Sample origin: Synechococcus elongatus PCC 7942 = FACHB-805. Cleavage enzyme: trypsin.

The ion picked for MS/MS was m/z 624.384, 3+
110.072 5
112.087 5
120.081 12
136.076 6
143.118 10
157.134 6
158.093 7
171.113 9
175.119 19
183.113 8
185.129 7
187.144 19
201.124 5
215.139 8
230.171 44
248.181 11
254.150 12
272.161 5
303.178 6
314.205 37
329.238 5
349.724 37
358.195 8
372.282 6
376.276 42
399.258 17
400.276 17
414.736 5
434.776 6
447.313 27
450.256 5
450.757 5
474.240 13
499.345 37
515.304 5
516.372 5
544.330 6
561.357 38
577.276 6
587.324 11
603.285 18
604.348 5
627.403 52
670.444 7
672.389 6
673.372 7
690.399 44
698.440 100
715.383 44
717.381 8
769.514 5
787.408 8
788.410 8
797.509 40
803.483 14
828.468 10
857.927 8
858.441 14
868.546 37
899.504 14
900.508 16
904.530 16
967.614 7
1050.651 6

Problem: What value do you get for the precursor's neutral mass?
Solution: 1870.130 Da, from (m/z − 1.00728) × 3.

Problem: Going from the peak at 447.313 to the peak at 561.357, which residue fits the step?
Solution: Peak-to-peak difference 114.044; matches asparagine (N), residue mass 114.043.

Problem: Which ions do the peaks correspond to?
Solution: 376.276 is y1, 447.313 is y2, 561.357 is y3, 690.399 is y4, 803.483 is y5, 904.530 is y6, 400.276 is b2, 499.345 is b3, 627.403 is b4, 698.440 is b5, 797.509 is b6, 868.546 is b7, 967.614 is b8, 544.330 is y3-NH3, 672.389 is y4-H2O, 673.372 is y4-NH3, 1050.651 is b9-H2O, 372.282 is a2, 670.444 is a5, 769.514 is a6, 143.118 is internal-AV-CO, 171.113 is internal-AV, 183.113 is internal-VT-H2O, 187.144 is internal-TI-CO, 201.124 is internal-VT, 215.139 is internal-TI, 254.150 is internal-AVT-H2O, 272.161 is internal-AVT, 314.205 is internal-VTI, 230.171 is whole tag

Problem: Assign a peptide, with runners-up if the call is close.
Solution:
- (tmt)-GLVQAVAVTIENAK(tmt) (near certain, 99%)
Probable second peptide in the scan: (tmt)-EDLQIAIAALGNEAGR, 3+, precursor 624.01. Ions: 175.119 is y1, 303.178 is y3, 474.240 is b2, 587.324 is b3, 603.285 is y6, 715.383 is b4, 787.408 is y8, 828.468 is b5, 858.441 is y9, 899.504 is b6